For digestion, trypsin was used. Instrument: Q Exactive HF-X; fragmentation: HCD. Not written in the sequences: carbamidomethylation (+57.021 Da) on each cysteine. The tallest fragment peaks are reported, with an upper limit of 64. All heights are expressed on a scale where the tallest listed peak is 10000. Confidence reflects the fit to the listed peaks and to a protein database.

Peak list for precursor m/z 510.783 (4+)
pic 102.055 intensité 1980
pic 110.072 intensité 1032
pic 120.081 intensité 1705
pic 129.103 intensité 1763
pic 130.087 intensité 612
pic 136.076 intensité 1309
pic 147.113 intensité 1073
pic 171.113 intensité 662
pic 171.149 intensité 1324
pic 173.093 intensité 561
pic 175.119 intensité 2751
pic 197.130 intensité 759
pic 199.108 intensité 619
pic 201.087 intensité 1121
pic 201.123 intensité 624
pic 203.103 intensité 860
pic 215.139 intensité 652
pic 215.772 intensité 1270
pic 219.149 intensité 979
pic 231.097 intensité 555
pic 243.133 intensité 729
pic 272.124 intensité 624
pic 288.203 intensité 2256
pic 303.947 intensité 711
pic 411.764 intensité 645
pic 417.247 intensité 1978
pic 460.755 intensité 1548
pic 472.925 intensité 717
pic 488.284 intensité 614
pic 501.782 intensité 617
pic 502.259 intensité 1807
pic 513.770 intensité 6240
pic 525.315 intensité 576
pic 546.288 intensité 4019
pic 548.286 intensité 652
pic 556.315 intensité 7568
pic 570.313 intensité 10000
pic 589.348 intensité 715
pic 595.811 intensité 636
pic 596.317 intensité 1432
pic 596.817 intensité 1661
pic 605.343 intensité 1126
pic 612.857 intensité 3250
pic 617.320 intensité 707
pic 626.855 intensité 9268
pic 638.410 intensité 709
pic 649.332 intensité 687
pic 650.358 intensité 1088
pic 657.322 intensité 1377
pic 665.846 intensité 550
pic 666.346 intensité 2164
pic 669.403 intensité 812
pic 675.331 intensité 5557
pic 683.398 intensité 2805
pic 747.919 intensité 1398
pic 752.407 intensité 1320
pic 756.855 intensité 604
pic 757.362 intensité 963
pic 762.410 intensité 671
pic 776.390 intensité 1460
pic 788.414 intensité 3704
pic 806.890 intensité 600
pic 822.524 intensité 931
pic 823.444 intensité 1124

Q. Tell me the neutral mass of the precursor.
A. (m/z − 1.00728) × 4 = 2039.103 Da.

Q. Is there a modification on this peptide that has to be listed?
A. No.

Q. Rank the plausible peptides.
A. VRELERENLLLEEELR (prob. 0.99)

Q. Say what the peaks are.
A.
m/z 102.055: immonium E
m/z 175.119: y1
m/z 215.139: int(EL-CO)
m/z 243.133: int(EL)
m/z 288.203: y2
m/z 417.247: y3
m/z 513.770: b8^2+
m/z 546.288: y4
m/z 570.313: b9^2+
m/z 626.855: b10^2+
m/z 657.322: y5-H2O
m/z 675.331: y5
m/z 683.398: b11^2+
m/z 747.919: b12^2+
m/z 788.414: y6

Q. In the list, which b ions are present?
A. b8, b9, b10, b11 and b12.

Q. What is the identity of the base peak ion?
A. m/z 570.313: b9^2+, the first 9 residues (VRELERENL), charge 2+.

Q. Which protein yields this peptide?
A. Synemin (Synm, Q70IV5), residues 29 to 44.